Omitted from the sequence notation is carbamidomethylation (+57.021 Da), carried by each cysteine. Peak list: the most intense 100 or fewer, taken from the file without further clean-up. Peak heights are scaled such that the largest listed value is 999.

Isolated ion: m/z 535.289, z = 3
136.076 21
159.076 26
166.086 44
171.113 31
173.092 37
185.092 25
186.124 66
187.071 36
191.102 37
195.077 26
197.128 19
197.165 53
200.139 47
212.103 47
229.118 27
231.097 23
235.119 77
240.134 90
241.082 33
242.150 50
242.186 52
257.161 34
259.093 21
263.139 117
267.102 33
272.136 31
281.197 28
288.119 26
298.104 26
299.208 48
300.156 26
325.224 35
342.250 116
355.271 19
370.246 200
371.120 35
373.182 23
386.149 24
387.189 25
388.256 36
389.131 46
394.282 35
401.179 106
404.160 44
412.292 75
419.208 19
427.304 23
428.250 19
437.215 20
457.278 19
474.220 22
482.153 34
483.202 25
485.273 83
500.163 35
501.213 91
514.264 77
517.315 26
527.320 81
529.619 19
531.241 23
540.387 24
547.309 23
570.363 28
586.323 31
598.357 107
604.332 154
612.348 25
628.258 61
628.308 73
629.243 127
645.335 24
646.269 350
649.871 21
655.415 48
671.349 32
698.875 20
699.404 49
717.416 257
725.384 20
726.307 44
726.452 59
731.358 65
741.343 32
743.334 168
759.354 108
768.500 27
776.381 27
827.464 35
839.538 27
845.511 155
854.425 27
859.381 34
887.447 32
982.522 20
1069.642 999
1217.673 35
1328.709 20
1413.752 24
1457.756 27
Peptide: KEEGSDIKLGKLDAT
Posterior probability: 0.75
Other possibilities: KEEGSDIKLAKVDAT (prob. 0.25)
Annotated peaks (top candidate): y2 191.10; y5 547.31; y6 604.33; y7 717.42; y8 845.51; y12 1217.67; b3 387.19; b5 531.24; b6 646.27; b7 759.35; b8 887.45; b12++ 649.87; b13 1413.75; y2-H2O 173.09; y3-H2O 288.12; y6-H2O 586.32; y7-H2O 699.40; y13-H2O 1328.71; y14-H2O 1457.76; b2-H2O 240.13; b3-H2O++ 185.09; b6-H2O 628.26; b6-NH3 629.24; b7-H2O 741.34; b9-H2O 982.52; b13-NH3++ 698.88; a7 731.36; p-NH3+++ 529.62; KLG internal 299.21; LDA internal 300.16; IKL internal 355.27; EGSD internal 389.13; IKLG internal 412.29; KLGK internal 427.30; KLDA internal 428.25

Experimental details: The material is from Caenorhabditis elegans. Conditions of this sample: strain: syp-4::ha(ie29); gfp::cosa-1(meIs8); genotype: HA-tagged SYP-4, GFP-tagged COSA-1; material: meiotic nuclei from germline; time: young adult (48 hours after L1); medium: peptone-enriched nematode growth medium with E. coli OP50; treatment: bait: anti-HA antibody (SYP-4::HA); extract: anti-HA immunoprecipitation, in-gel digestion. Digestion enzyme: chymotrypsin.